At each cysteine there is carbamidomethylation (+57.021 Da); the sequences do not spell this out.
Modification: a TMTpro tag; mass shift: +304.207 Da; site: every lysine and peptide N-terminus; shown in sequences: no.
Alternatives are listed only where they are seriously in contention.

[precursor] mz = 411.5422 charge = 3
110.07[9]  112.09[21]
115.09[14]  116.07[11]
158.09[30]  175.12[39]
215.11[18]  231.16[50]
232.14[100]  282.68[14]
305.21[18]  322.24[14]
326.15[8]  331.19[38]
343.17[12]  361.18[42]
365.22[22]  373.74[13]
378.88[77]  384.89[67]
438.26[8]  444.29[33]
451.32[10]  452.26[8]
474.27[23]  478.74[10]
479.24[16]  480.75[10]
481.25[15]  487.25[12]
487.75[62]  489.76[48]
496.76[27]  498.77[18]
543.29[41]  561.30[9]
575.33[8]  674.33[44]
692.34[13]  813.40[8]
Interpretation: RMS(ph)LEGR
Certainty: 99%
Close rivals: none found
Molecular formula: C41[13C]7H87N14[15N]2O17PS; Calculated monoisotopic mass: 1231.6069 Da; Backbone bonds with an ion: 5 of 6; Taxon: Mus musculus; Precursor neutral mass: 1231.605 Da
Fragment ions: y1 = 175.12, y2 = 232.14, y3 = 361.18, y4 = 474.27, b1(2+) = 231.16, y1-NH3 = 158.09, y2-NH3 = 215.11, y3-H2O = 343.17, y5-H3PO4 = 543.29, y6-H3PO4 = 674.33, b2-NH3 = 575.33, b3-H3PO4(2+) = 331.19, b5-H3PO4(2+) = 452.26, precursor-H3PO4(3+) = 378.88, imm. R-NH3 = 112.09, cleaved tag = 305.21

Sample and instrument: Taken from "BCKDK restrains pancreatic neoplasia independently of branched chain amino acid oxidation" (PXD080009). The material is from Mus musculus. The sample: material: pancreas tissue; extract: phosphopeptide enrichment (Fe-NTA). Protein digestion was performed with trypsin. Instrument = Orbitrap Fusion Lumos; fragmentation = HCD.